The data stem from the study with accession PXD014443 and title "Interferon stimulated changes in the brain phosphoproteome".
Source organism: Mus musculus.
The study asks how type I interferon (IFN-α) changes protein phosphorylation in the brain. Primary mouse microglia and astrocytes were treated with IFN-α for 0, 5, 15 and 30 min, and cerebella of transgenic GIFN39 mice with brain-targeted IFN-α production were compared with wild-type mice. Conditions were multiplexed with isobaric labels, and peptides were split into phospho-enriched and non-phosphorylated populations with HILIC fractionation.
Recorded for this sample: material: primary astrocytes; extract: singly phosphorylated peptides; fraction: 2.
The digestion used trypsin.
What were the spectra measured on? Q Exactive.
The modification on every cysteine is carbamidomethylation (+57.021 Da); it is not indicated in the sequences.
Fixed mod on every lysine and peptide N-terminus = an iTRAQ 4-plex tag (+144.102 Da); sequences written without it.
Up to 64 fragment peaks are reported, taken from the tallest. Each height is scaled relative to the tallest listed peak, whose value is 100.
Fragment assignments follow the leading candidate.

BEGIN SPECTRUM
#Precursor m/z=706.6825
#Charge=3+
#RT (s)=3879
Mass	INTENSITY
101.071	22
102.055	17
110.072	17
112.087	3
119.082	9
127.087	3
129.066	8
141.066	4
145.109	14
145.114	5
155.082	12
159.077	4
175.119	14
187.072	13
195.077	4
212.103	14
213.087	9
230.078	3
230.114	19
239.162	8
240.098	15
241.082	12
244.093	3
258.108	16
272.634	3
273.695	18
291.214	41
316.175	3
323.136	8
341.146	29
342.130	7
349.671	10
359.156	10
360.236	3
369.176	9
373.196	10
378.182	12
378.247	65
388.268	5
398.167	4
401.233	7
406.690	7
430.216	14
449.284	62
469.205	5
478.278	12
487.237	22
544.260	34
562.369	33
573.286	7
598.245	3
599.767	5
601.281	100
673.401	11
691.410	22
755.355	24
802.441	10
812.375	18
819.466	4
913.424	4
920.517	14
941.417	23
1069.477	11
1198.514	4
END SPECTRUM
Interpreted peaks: 101.071 [Q immonium] | 102.055 [E immonium] | 127.087 [int(GP-28)] | 141.066 [int(AS-18)] | 145.109 [cleaved tag] | 155.082 [int(GP)] | 159.077 [int(AS)] | 187.072 [int(GE)] | 212.103 [int(GGP)] | 230.114 [int(TQ)] | 240.098 [int(EQ-18)] | 244.093 [int(GGE)] | 258.108 [int(EQ)] | 291.214 [y1] | 316.175 [b3] | 341.146 [int(PGGE)] | 359.156 [int(QET)] | 360.236 [y2-18] | 373.196 [b4] | 378.247 [y2] | 401.233 [y6-18^2] | 430.216 [b5] | 449.284 [y3] | 469.205 [int(PGGEQ)] | 487.237 [b6] | 544.260 [b7] | 562.369 [y4] | 573.286 [a8] | 598.245 [int(PGGEQE)] | 601.281 [b8] | 673.401 [y5-18] | 691.410 [y5] | 755.355 [b10] | 802.441 [y6-17] | 812.375 [b11] | 819.466 [y6] | 913.424 [a12] | 920.517 [y7] | 941.417 [b12] | 1069.477 [b13] | 1198.514 [b14]
Likeliest peptide: GGGGGGGGPGGEQETQELASK
How sure: 99%
Calculated monoisotopic mass: 2117.0229 Da
Mass error: +1.3 ppm
Matched intensity: 80%
Bonds covered: 17 of 20
Protein: Transcriptional regulator protein Pur-beta (Purb, O35295)
Protein positions: 29-49
Organism: Mus musculus
Observed mass: 2117.026 Da
Residues the ladder does not order: G1-G3, P9-G10